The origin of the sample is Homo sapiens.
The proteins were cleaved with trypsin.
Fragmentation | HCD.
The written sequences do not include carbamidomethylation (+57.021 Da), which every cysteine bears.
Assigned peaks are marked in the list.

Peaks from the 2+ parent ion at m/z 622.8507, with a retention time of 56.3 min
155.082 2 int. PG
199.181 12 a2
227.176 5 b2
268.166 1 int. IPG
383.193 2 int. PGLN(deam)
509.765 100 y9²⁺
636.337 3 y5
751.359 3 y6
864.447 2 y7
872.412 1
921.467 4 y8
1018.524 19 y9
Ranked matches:
- LIPGLN(deam)NLFDK, probability 0.95
Mass error: +4.5 ppm
Intensity explained: 99%
Cleavages seen: 5 of 10
Source protein: Short transient receptor potential channel 4-associated protein (TRPC4AP, Q8TEL6)
Location: 416-426
Observed mass: 1243.687 Da
Residues the ladder does not order: N7-K11